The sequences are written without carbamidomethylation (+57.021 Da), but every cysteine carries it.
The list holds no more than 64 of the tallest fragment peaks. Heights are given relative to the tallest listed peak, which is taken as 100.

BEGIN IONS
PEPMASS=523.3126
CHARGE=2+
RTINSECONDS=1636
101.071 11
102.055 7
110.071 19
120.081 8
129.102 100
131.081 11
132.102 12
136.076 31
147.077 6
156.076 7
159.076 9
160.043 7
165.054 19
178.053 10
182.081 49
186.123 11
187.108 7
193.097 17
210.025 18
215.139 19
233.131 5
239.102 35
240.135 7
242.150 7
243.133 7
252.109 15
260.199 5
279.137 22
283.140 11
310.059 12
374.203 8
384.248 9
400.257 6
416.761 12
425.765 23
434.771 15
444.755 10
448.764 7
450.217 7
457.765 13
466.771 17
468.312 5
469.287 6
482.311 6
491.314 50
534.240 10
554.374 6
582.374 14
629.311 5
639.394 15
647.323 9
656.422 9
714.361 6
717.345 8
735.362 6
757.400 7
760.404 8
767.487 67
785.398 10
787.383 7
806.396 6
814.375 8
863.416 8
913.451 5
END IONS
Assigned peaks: {"101.071": "imm(Q)", "132.102": "y1", "215.139": "y2-64", "279.137": "y2", "384.248": "b7^2+", "434.771": "y8-64^2+", "448.764": "b8-18^2+", "457.765": "b8^2+", "466.771": "y8^2+", "469.287": "b4", "491.314": "precursor-64^2+", "554.374": "a5", "582.374": "b5", "639.394": "b6", "767.487": "b7"}
Sequence: LARQIGKM(ox)L
Posterior probability: 99%
Runners-up: none found
Mods: oxidation on M8
Calculated monoisotopic mass: 1044.6114 Da
Error: -0.7 ppm
Matched intensity: 31%
Backbone bonds with an ion: 6 of 8
Species: Homo sapiens
Likely interfering peptide: SAKLEEEKL, 2+, precursor 523.79. Ions: b2 159.076, y2 260.199, b4 400.257, y5 647.323, y6 760.404, b7 787.383

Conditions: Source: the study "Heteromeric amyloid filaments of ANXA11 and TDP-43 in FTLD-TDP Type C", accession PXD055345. Sample organism: Homo sapiens. Experimental condition: material: prefrontal cortex, sarkosyl-insoluble filament extract; clinical group: FTLD-TDP type C; extract: sarkosyl-insoluble, chymotrypsin digest; fraction: 1. The peptides result from digestion with chymotrypsin. Fragmentation: HCD; instrument: Q Exactive Plus.